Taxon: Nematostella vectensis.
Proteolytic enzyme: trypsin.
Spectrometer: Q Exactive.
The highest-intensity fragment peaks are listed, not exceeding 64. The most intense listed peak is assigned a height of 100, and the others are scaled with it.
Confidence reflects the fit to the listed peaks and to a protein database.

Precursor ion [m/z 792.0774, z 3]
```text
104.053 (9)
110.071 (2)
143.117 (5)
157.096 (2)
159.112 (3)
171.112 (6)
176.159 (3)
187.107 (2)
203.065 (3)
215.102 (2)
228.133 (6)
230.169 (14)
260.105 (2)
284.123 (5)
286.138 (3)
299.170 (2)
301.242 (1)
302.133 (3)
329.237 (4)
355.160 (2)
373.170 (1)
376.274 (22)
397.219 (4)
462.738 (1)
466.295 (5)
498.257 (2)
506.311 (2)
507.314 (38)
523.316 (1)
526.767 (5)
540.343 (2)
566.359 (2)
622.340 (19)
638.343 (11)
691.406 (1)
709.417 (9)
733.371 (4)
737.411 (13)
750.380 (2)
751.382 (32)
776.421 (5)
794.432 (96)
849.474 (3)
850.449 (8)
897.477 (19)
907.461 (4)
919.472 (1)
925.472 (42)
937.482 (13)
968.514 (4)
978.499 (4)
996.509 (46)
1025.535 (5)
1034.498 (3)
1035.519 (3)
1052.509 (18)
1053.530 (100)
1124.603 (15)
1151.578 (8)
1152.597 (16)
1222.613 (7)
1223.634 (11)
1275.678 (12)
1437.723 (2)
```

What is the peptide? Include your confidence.
(+229.16)-VHGDVGMAGVAVDSVEDMK(+229.16)
How sure: 99%
Alternative assignments: none

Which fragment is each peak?
104.053: M immonium, 110.071: H immonium, 143.117: internal-VA-CO, 157.096: internal-VG, 159.112: internal-SV-CO, 171.112: internal-VA, 187.107: internal-SV, 203.065: internal-DS, 215.102: internal-DV, 228.133: internal-AGV, 230.169: intact tag, 260.105: internal-GMA, 284.123: internal-VDS-H2O, 286.138: internal-AVD, 299.170: internal-AGVA, 301.242: a1, 302.133: internal-VDS, 329.237: b1, 373.170: internal-AVDS, 376.274: y1, 466.295: b2, 507.314: y2, 523.316: b3, 622.340: y3, 638.343: b4, 709.417: a5, 733.371: y4-H2O, 737.411: b5, 751.382: y4, 776.421: b6-H2O, 794.432: b6, 850.449: y5, 897.477: a7, 907.461: b7-H2O, 919.472: y6-H2O, 925.472: b7, 937.482: y6, 968.514: a8, 978.499: b8-H2O, 996.509: b8, 1025.535: a9, 1034.498: y7-H2O, 1035.519: b9-H2O, 1052.509: y7, 1053.530: b9, 1124.603: a10, 1151.578: y8, 1152.597: b10, 1222.613: y9, 1223.634: b11, 1437.723: b13

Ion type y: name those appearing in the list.
y1, y2, y3, y4, y5, y6, y7, y8 and y9.

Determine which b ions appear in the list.
b1, b2, b3, b4, b5, b6, b7, b8, b9, b10, b11 and b13.

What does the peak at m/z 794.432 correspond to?
The peak at m/z 794.432 comes from b6, that is, the first 6 residues (VHGDVG), charge 1+.